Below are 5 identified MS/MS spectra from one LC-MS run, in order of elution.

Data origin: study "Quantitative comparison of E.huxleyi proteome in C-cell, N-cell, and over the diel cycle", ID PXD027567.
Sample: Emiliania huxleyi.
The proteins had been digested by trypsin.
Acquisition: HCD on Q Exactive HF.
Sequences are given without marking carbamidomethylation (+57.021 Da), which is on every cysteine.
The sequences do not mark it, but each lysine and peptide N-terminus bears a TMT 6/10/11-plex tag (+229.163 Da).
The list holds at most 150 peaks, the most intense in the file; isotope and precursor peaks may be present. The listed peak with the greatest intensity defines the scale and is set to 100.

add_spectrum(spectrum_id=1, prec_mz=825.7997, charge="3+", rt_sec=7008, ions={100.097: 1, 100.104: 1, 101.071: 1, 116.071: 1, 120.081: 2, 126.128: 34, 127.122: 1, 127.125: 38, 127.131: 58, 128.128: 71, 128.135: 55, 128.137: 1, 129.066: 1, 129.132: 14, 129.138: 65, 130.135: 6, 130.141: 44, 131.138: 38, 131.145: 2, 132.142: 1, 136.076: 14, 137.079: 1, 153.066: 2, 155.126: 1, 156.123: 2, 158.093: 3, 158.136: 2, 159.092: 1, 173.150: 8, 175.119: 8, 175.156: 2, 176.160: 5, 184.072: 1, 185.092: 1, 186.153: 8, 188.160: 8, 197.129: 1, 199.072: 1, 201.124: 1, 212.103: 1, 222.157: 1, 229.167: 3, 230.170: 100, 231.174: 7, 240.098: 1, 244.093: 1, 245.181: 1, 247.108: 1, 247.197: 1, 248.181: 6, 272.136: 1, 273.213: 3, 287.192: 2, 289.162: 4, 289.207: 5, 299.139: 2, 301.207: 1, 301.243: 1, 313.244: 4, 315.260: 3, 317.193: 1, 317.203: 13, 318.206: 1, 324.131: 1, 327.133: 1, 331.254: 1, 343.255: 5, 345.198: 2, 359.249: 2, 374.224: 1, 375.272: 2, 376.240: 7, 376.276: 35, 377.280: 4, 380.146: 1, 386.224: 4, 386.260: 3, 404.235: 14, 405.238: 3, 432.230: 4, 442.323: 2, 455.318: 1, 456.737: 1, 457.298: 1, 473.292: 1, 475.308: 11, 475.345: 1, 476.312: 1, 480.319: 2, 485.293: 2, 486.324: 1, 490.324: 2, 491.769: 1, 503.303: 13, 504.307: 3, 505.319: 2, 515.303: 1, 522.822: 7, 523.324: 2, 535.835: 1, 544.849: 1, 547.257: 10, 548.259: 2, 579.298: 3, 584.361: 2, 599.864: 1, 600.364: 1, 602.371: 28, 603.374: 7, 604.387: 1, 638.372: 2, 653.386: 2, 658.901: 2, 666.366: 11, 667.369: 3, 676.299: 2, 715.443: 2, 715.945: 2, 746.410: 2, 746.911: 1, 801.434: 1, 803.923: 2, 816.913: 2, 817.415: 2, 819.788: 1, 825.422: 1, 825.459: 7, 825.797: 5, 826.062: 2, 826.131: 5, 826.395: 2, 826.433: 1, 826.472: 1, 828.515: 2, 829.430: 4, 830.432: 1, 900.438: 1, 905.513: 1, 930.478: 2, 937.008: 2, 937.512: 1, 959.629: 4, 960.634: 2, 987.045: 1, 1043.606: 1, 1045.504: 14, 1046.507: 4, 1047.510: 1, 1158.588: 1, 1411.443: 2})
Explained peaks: 376.276 [y1 +K]; 505.319 [y2 +E]; 602.371 [y3 +P]; 959.629 [y4 +K]; 480.319 [y4²⁺]; 658.901 [y7²⁺ +TQQ]; 715.443 [y8²⁺ +I]; 317.203 [b1 +S]; 404.235 [b2 +S]; 503.303 [b3 +V]; 666.366 [b4 +Y]; 829.430 [b5 +Y]; 930.478 [b6 +T]; 1045.504 [b7 +D]; 1158.588 [b8 +I]; 937.008 [b12²⁺]; 359.249 [y1-NH3]; 584.361 [y3-H2O]; 535.835 [y5-NH3²⁺]; 599.864 [y6-NH3²⁺]; 386.224 [b2-H2O]; 485.293 [b3-H2O]; 289.207 [a1]; 376.240 [a2]; 475.308 [a3]; 638.372 [a4]; 801.434 [a5]; 819.788 [parent-NH3³⁺]; 825.459 [parent³⁺]; 299.139 [int(YY-CO)]; 327.133 [int(YY)]; 380.146 [int(YTD)]; 455.318 [int(KP)]; 486.324 [int(QK)]; 101.071 [immonium Q]; 136.076 [immonium Y]; 230.170 [cleaved tag]; 126.128 [tag reporter]; 127.122 [tag reporter]; 127.125 [tag reporter]; 127.131 [tag reporter]; 128.128 [tag reporter]; 128.135 [tag reporter]; 128.137 [tag reporter]; 129.132 [tag reporter]; 129.138 [tag reporter]; 130.135 [tag reporter]; 130.141 [tag reporter]; 131.138 [tag reporter]; 131.145 [tag reporter]; 132.142 [tag reporter 13C]; 137.079 [immonium Y 13C]; 231.174 [cleaved tag 13C]; 318.206 [b1 13C]; 377.280 [y1 13C]; 405.238 [b2 13C]; 476.312 [a3 13C]; 504.307 [b3 13C]; 600.364 [y6-NH3²⁺ 13C]; 603.374 [y3 13C]; 667.369 [b4 13C]; 715.945 [y8²⁺ 13C]; 825.797 [parent³⁺ 13C]; 826.131 [parent³⁺ 13C2]; 826.472 [parent³⁺ 13C3]; 830.432 [b5 13C]; 937.512 [b12²⁺ 13C]; 960.634 [y4 13C]; 1046.507 [b7 13C]; 1047.510 [b7 13C2]
Candidate: SSVYYTDITQQKPEK at M+1 (confidence 0.99)
Calculated monoisotopic mass: 2473.3673 Da
Share of listed intensity explained: 82%
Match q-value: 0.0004
Protein match: Large ribosomal subunit protein uL2c (rpl2, Q4G362)
Protein positions: 17-31

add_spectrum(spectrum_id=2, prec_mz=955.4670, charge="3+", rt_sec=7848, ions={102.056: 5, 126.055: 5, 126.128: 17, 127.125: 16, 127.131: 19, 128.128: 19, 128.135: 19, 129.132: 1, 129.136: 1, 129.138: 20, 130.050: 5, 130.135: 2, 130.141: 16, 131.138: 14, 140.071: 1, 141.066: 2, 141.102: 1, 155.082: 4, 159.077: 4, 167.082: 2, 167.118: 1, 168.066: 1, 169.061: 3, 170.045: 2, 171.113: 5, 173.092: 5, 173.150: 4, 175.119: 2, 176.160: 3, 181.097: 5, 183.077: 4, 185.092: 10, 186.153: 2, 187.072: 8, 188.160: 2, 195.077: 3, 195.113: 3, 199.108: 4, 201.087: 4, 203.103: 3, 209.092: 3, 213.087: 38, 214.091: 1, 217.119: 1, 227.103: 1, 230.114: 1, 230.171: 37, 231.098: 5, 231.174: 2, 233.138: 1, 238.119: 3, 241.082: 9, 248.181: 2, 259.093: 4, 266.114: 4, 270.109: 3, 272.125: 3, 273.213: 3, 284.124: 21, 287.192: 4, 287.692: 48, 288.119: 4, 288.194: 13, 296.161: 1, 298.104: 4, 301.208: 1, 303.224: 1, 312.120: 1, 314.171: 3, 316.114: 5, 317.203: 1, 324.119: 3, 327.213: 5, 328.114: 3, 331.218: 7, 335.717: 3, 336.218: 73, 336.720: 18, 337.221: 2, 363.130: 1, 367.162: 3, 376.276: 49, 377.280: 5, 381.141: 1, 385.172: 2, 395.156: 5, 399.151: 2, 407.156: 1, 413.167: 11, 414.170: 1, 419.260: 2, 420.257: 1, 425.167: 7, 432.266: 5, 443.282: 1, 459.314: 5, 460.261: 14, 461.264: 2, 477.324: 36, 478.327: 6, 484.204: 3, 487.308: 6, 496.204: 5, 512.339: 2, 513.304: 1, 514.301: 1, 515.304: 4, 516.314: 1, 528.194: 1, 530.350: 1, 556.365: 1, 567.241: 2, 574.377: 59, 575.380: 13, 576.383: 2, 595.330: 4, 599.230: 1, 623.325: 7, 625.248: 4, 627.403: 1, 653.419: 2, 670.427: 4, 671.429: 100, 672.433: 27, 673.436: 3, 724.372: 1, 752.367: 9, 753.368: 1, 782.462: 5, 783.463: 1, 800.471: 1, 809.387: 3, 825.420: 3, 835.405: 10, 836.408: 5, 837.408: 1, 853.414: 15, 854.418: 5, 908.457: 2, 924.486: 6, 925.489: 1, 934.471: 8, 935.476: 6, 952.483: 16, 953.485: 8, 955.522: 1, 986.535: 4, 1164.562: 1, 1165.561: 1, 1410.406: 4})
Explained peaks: 376.276 [y1 +K]; 477.324 [y2 +T]; 574.377 [y3 +P]; 287.692 [y3²⁺]; 671.429 [y4 +P]; 336.218 [y4²⁺]; 800.471 [y5 +E]; 986.535 [y7 +GE]; 331.218 [b1 +T]; 460.261 [b2 +E]; 623.325 [b3 +Y]; 752.367 [b4 +E]; 853.414 [b5 +T]; 952.483 [b6 +V]; 1164.562 [b8 +PD]; 459.314 [y2-H2O]; 556.365 [y3-H2O]; 653.419 [y4-H2O]; 327.213 [y4-H2O²⁺]; 782.462 [y5-H2O]; 835.405 [b5-H2O]; 934.471 [b6-H2O]; 303.224 [a1]; 432.266 [a2]; 595.330 [a3]; 724.372 [a4]; 825.420 [a5]; 924.486 [a6]; 155.082 [int(AT-H2O)]; 159.077 [int(DA-CO)]; 167.118 [int(PP-CO)]; 171.113 [int(PT-CO)]; 173.092 [int(AT)]; 181.097 [int(PT-H2O)]; 183.077 [int(AE-H2O)]; 185.092 [int(PD-CO)]; 187.072 [int(DA)]; 195.113 [int(PP)]; 199.108 [int(PT)]; 201.087 [int(AE)]; 203.103 [int(ET-CO)]; 209.092 [int(EP-H2O)]; 213.087 [int(PD)]; 227.103 [int(EP)]; 231.098 [int(ET)]; 241.082 [int(EE-H2O)]; 259.093 [int(EE)]; 270.109 [int(TEG-H2O)]; 272.125 [int(AEA)]; 284.124 [int(PDA)]; 288.119 [int(TEG)]; 296.161 [int(PPT)]; 298.104 [int(DAE-H2O)]; 316.114 [int(DAE)]; 328.114 [int(DPD)]; 399.151 [int(DPDA)]; 413.167 [int(PDAE)]; 425.167 [int(PDPD)]; 484.204 [int(PDAEA)]; 496.204 [int(PDPDA)]; 625.248 [int(PDPDAE)]; 102.056 [immonium E]; 230.171 [cleaved tag]; 126.128 [tag reporter]; 127.125 [tag reporter]; 127.131 [tag reporter]; 128.128 [tag reporter]; 128.135 [tag reporter]; 129.132 [tag reporter]; 129.136 [tag reporter]; 129.138 [tag reporter]; 130.135 [tag reporter]; 130.141 [tag reporter]; 131.138 [tag reporter]; 214.091 [int(PD) 13C]; 231.174 [cleaved tag 13C]; 288.194 [y3²⁺ 13C]; 336.720 [y4²⁺ 13C]; 337.221 [y4²⁺ 13C2]; 377.280 [y1 13C]; 414.170 [int(PDAE) 13C]; 461.264 [b2 13C]; 478.327 [y2 13C]; 575.380 [y3 13C]; 576.383 [y3 13C2]; 672.433 [y4 13C]; 673.436 [y4 13C2]; 753.368 [b4 13C]; 783.463 [y5-H2O 13C]; 836.408 [b5-H2O 13C]; 837.408 [b5-H2O 13C2]; 854.418 [b5 13C]; 925.489 [a6 13C]; 935.476 [b6-H2O 13C]; 953.485 [b6 13C]; 1165.561 [b8 13C]
Candidate: TEYETVPDPDAEATEGEEPPTK at M+1 (confidence 0.99)
Calculated monoisotopic mass: 2862.3700 Da
Share of listed intensity explained: 89%
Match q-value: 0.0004

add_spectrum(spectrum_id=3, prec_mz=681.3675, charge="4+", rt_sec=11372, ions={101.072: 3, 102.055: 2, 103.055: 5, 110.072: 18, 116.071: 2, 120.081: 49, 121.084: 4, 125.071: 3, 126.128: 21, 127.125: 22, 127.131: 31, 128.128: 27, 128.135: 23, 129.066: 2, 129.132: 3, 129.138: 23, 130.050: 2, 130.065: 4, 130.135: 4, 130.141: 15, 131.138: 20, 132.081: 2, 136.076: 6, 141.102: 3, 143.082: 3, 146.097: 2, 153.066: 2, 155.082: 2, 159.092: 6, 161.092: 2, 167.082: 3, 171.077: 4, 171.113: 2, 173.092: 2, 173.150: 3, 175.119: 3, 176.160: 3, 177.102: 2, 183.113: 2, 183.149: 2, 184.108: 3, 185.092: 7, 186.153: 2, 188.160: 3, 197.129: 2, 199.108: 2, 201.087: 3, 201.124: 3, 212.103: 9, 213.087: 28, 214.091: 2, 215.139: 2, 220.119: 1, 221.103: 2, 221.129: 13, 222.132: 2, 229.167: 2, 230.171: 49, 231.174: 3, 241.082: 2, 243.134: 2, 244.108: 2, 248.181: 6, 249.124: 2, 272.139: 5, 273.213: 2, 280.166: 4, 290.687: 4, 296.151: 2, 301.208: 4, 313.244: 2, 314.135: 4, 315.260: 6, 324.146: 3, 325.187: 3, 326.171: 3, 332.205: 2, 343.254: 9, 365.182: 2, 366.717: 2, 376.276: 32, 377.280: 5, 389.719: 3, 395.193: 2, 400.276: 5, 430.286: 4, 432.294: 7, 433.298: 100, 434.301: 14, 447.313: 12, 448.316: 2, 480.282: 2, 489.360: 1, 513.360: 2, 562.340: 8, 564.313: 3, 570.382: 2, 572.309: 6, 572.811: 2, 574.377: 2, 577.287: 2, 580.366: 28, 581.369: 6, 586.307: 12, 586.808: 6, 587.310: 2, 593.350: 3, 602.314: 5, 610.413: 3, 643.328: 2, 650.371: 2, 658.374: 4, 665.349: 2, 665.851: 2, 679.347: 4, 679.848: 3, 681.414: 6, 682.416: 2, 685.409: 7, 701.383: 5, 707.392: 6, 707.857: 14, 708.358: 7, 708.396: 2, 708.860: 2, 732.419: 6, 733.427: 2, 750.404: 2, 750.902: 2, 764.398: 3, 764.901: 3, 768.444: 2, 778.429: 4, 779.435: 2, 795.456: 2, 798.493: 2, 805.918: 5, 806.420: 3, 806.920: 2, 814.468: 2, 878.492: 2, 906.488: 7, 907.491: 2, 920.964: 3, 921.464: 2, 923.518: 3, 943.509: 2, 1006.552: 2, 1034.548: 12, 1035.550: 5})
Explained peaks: 376.276 [y1 +K]; 433.298 [y2 +G]; 580.366 [y3 +F]; 290.687 [y3²⁺]; 768.444 [y5 +ST]; 343.254 [b1 +I]; 430.286 [b2 +S]; 593.350 [b3 +Y]; 650.371 [b4 +G]; 707.392 [b5 +G]; 778.429 [b6 +A]; 906.488 [b7 +Q]; 1034.548 [b8 +Q]; 586.307 [b9²⁺ +H]; 679.347 [b10²⁺ +W]; 707.857 [b11²⁺ +G]; 764.398 [b12²⁺ +I]; 920.964 [b15²⁺ +TPD]; 332.205 [y4-H2O²⁺]; 805.918 [b13-H2O²⁺]; 315.260 [a1]; 878.492 [a7]; 1006.552 [a8]; 129.066 [int(GA)]; 171.113 [int(GI)]; 183.113 [int(LS-H2O)]; 185.092 [int(PD-CO)]; 197.129 [int(IT-H2O)]; 199.108 [int(TP)]; 201.124 [int(LS)]; 213.087 [int(PD)]; 215.139 [int(IT)]; 221.129 [int(TF-CO)]; 244.108 [int(WG)]; 249.124 [int(TF)]; 296.151 [int(HW-CO)]; 314.135 [int(TPD)]; 324.146 [int(HW)]; 326.171 [int(PDL)]; 101.072 [immonium Q]; 110.072 [immonium H]; 120.081 [immonium F]; 136.076 [immonium Y]; 159.092 [immonium W]; 230.171 [cleaved tag]; 126.128 [tag reporter]; 127.125 [tag reporter]; 127.131 [tag reporter]; 128.128 [tag reporter]; 128.135 [tag reporter]; 129.132 [tag reporter]; 129.138 [tag reporter]; 130.135 [tag reporter]; 130.141 [tag reporter]; 131.138 [tag reporter]; 121.084 [immonium F 13C]; 214.091 [int(PD) 13C]; 222.132 [int(TF-CO) 13C]; 231.174 [cleaved tag 13C]; 377.280 [y1 13C]; 434.301 [y2 13C]; 581.369 [y3 13C]; 586.808 [b9²⁺ 13C]; 587.310 [b9²⁺ 13C2]; 679.848 [b10²⁺ 13C]; 708.358 [b11²⁺ 13C]; 708.396 [b5 13C]; 708.860 [b11²⁺ 13C2]; 764.901 [b12²⁺ 13C]; 779.435 [b6 13C]; 806.420 [b13-H2O²⁺ 13C]; 806.920 [b13-H2O²⁺ 13C2]; 907.491 [b7 13C]; 921.464 [b15²⁺ 13C]; 1035.550 [b8 13C]
Candidate: ISYGGAQQHWGITPDLSTFGK at M+1 (confidence 0.99)
Calculated monoisotopic mass: 2720.4328 Da
Share of listed intensity explained: 76%
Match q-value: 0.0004

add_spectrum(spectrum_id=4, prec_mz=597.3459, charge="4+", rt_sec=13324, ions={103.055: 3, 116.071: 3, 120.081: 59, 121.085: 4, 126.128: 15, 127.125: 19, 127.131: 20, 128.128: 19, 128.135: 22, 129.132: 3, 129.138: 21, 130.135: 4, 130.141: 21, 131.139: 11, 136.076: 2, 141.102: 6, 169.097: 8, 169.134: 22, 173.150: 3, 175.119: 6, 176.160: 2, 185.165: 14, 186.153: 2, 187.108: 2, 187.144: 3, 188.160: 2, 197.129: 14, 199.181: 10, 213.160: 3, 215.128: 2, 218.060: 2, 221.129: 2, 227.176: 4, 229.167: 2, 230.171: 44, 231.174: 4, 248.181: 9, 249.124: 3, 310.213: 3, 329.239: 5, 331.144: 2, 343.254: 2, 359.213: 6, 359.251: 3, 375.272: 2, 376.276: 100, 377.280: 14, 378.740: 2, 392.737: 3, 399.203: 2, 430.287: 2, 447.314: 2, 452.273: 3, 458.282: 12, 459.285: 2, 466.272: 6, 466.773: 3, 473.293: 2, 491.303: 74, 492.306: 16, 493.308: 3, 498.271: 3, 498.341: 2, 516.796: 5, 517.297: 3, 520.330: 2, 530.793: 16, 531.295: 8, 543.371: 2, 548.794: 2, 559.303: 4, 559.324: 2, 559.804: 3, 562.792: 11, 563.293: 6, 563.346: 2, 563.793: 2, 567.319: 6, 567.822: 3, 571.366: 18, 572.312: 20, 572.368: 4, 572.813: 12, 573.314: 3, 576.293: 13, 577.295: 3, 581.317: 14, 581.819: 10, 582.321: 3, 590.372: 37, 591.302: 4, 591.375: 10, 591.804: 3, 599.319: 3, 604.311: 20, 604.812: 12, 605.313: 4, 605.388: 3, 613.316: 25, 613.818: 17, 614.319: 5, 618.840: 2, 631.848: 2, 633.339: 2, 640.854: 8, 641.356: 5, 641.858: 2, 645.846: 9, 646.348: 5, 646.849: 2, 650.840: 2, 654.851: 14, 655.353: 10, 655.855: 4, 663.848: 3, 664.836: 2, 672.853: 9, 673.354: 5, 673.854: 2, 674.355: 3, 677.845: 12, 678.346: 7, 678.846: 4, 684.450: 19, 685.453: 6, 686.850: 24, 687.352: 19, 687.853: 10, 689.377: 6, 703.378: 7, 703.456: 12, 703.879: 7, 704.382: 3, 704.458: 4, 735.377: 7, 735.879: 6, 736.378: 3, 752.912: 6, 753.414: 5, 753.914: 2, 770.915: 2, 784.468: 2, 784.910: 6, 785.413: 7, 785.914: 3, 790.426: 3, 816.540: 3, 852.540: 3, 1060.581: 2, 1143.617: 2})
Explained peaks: 376.276 [y1 +K]; 491.303 [y2 +D]; 590.372 [y3 +V]; 703.456 [y4 +L]; 816.540 [y5 +I]; 498.271 [b6²⁺]; 562.792 [b7²⁺ +E]; 613.316 [b8²⁺ +T]; 686.850 [b9²⁺ +F]; 735.377 [b10²⁺ +P]; 784.910 [b11²⁺ +V]; 359.251 [y1-NH3]; 473.293 [y2-H2O]; 571.366 [y8-H2O²⁺]; 784.468 [b5-CH4SO]; 1060.581 [b7-CH4SO]; 604.311 [b8-H2O²⁺]; 677.845 [b9-H2O²⁺]; 141.102 [int(PA-CO)]; 169.097 [int(PA)]; 169.134 [int(PV-CO)]; 185.165 [int(VI-CO)]; 197.129 [int(PV)]; 199.181 [int(IL-CO)]; 213.160 [int(VI)]; 221.129 [int(TF-CO)]; 227.176 [int(IL)]; 249.124 [int(TF)]; 310.213 [int(PVI)]; 120.081 [immonium F]; 230.171 [cleaved tag]; 126.128 [tag reporter]; 127.125 [tag reporter]; 127.131 [tag reporter]; 128.128 [tag reporter]; 128.135 [tag reporter]; 129.132 [tag reporter]; 129.138 [tag reporter]; 130.135 [tag reporter]; 130.141 [tag reporter]; 131.139 [tag reporter]; 121.085 [immonium F 13C]; 231.174 [cleaved tag 13C]; 377.280 [y1 13C]; 492.306 [y2 13C]; 493.308 [y2 13C2]; 563.293 [b7²⁺ 13C]; 563.793 [b7²⁺ 13C2]; 591.375 [y3 13C]; 604.812 [b8-H2O²⁺ 13C]; 605.313 [b8-H2O²⁺ 13C2]; 613.818 [b8²⁺ 13C]; 614.319 [b8²⁺ 13C2]; 678.346 [b9-H2O²⁺ 13C]; 678.846 [b9-H2O²⁺ 13C2]; 687.352 [b9²⁺ 13C]; 687.853 [b9²⁺ 13C2]; 704.458 [y4 13C]; 735.879 [b10²⁺ 13C]; 736.378 [b10²⁺ 13C2]; 785.413 [b11²⁺ 13C]; 785.914 [b11²⁺ 13C2]
Candidate: RM(ox)PAFFETFPVILVDK at M+2 (confidence 0.95)
Calculated monoisotopic mass: 2383.3380 Da
Share of listed intensity explained: 68%
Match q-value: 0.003
Protein match: Photosystem II CP47 reaction center protein (psbB, Q4G3C5)
Protein positions: 358-373

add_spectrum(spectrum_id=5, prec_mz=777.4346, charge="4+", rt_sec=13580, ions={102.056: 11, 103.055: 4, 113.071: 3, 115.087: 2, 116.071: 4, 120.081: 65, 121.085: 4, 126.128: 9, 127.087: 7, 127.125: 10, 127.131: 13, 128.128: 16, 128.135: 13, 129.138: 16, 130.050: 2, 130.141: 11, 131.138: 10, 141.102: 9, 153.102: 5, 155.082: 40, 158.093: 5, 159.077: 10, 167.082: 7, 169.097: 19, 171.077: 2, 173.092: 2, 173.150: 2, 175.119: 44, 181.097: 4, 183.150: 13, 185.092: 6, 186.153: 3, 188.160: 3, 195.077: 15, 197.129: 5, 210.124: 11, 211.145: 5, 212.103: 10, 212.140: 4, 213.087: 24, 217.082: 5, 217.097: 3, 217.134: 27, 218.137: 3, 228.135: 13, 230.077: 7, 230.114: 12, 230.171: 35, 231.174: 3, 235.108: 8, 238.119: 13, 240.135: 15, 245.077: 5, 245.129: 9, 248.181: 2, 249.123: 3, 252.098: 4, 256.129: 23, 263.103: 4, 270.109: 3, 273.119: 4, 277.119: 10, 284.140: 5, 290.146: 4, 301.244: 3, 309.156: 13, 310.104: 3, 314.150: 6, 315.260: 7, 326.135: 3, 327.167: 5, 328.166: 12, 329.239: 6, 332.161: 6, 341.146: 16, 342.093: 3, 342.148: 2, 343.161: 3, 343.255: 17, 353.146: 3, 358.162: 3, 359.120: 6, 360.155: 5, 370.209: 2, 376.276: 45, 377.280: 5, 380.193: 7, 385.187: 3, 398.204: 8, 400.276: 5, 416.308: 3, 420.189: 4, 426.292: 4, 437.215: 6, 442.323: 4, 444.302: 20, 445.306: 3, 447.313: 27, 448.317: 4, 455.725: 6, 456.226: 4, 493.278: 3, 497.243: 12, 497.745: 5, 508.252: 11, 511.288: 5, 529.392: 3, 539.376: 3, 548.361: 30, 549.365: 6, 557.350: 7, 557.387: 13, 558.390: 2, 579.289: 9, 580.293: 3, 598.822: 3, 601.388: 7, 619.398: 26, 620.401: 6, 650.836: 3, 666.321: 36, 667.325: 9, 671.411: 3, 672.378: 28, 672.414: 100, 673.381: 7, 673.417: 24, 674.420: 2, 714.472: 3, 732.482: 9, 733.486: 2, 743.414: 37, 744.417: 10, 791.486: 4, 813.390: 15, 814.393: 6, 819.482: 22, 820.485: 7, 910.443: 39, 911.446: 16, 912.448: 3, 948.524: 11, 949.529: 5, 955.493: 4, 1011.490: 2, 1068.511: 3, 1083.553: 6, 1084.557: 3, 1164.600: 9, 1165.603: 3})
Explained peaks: 376.276 [y1 +K]; 447.313 [y2 +A]; 548.361 [y3 +T]; 619.398 [y4 +A]; 732.482 [y5 +I]; 329.239 [b1 +V]; 442.323 [b2 +L]; 557.350 [b3 +D]; 672.378 [b4 +D]; 743.414 [b5 +A]; 955.493 [b7 +PD]; 1083.553 [b8 +Q]; 601.388 [y4-H2O]; 714.472 [y5-H2O]; 301.244 [a1]; 102.056 [immonium E]; 230.171 [cleaved tag]; 126.128 [tag reporter]; 127.125 [tag reporter]; 127.131 [tag reporter]; 128.128 [tag reporter]; 128.135 [tag reporter]; 129.138 [tag reporter]; 130.141 [tag reporter]; 131.138 [tag reporter]; 231.174 [cleaved tag 13C]; 377.280 [y1 13C]; 448.317 [y2 13C]; 549.365 [y3 13C]; 620.401 [y4 13C]; 673.381 [b4 13C]; 733.486 [y5 13C]; 744.417 [b5 13C]; 1084.557 [b8 13C]
Candidate: VLDDAPDQLNDELVPIPAASAIATAK at M+1 (confidence 0.90)
Calculated monoisotopic mass: 3104.7011 Da
Share of listed intensity explained: 28%
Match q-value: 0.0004